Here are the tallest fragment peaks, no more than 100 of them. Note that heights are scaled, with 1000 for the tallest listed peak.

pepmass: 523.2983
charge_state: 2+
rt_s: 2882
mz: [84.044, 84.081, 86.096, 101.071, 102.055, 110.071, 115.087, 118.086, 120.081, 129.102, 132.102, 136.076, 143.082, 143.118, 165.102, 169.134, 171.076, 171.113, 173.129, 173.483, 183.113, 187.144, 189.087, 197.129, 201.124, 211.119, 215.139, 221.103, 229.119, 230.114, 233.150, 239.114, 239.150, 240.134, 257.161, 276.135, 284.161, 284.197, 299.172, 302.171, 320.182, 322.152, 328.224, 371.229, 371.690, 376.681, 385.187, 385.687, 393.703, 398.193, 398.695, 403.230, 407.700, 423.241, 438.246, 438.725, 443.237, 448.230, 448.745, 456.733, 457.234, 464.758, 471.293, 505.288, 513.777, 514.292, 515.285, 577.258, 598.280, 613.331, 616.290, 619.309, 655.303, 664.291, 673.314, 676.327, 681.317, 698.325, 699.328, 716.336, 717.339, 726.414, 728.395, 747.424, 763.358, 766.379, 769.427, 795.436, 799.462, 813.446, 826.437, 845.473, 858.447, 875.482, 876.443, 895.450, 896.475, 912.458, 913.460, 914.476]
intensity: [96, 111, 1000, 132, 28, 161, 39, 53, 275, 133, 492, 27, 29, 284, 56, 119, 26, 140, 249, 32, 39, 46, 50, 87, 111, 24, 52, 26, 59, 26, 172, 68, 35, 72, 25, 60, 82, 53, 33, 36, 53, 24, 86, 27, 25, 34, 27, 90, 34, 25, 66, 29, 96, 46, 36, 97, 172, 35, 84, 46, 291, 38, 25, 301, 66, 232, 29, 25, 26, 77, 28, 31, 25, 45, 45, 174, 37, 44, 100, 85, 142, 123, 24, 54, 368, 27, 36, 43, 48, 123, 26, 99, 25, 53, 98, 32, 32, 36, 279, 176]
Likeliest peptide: GLQKGELSTL
How sure: 99%
Other contenders: none found
PTMs: none | Calculated monoisotopic mass: 1044.5815 Da | Mass error: +0.5 ppm | Source protein: GPI-anchor transamidase component PIGT (PIGT, Q969N2) | Position in protein: 362-371 | Order not fixed by the main ion series: G1-L2, K4-E6
Marked peaks: {"84.044": "imm(E-H2O)", "84.081": "imm(K-NH3)", "86.096": "imm(L/I)", "101.071": "imm(Q)", "102.055": "imm(E)", "132.102": "y1", "143.118": "a2", "171.113": "b2", "215.139": "y2-H2O", "233.150": "y2", "299.172": "b3", "302.171": "y3-H2O", "320.182": "y3", "438.246": "y8^2", "448.745": "b9-H2O^2", "514.292": "prec-H2O^2", "613.331": "b6", "726.414": "b7", "747.424": "y7", "795.436": "b8-H2O", "813.446": "b8", "875.482": "y8"}
Probable co-eluting peptide: GLLSGSEERV (2+), giving y1 118.086, b3 284.197, b4 371.229, y3 403.230, b6 515.285, y5 619.309, y6 676.327, y7 763.358, y8 876.443

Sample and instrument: Sample from Homo sapiens. The sample: run type: fraction series; strain: SK-N-MC expressing HLA-A*02:01; material: cells; health: Ewing sarcoma; treatment: interferon gamma; dose: 100 IU/mL; time: 24 h; extract: HLA class I peptides (bb7.2 immunoprecipitation); fraction: 7. These are peptides measured without any protease digest. The spectra come from Orbitrap Fusion, and fragmentation was by HCD.